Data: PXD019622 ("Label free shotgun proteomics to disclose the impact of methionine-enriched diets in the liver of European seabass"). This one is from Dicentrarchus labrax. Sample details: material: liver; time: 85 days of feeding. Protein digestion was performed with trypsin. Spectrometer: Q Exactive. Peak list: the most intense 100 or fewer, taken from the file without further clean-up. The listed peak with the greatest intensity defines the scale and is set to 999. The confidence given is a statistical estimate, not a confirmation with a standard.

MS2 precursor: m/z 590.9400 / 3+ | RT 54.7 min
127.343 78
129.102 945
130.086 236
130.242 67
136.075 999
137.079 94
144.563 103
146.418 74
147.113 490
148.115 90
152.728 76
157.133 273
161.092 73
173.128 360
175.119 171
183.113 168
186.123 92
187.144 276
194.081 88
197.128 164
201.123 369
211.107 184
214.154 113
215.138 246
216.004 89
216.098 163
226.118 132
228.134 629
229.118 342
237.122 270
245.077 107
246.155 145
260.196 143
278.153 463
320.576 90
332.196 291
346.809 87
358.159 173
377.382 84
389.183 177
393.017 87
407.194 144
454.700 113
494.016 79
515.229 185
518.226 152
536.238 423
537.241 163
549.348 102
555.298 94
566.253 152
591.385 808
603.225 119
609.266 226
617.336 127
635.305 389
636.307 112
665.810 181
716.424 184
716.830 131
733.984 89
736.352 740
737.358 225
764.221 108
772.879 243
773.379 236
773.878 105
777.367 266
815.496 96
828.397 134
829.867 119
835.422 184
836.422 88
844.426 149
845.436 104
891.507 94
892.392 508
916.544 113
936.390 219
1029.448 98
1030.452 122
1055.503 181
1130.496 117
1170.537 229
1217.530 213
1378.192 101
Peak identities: 147.113 y1+ | 278.153 y2+ | 407.194 y3+ | 536.238 y4+ | 635.305 y5+ | 736.352 y6+ | 835.422 y7+ | 1055.503 y9+ | 1170.537 y10+ | 229.118 b2+ | 358.159 b3+ | 936.390 b8+ | 129.102 y1-H2O+ | 130.086 y1-NH3+ | 389.183 y3-H2O+ | 518.226 y4-H2O+ | 211.107 b2-H2O+ | 201.123 a2+ | 136.075 immonium Y | 137.079 immonium Y 13C | 148.115 y1+ 13C | 537.241 y4+ 13C | 636.307 y5+ 13C | 737.358 y6+ 13C | 836.422 y7+ 13C
Peptide candidates:
#1 IDEDKDGYVTVEEMK 99%
Modified residues: none | Calculated monoisotopic mass: 1769.8029 Da | Intensity explained: 43% | Cleavages seen: 11 of 14 | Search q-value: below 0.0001 | Protein match: Calumenin b (calub, A0A8C4IGT2) | Position in protein: 80-94 | Neutral mass: 1769.798 Da | Order not fixed by the main ion series: I1-D2, D4-K5, G7-Y8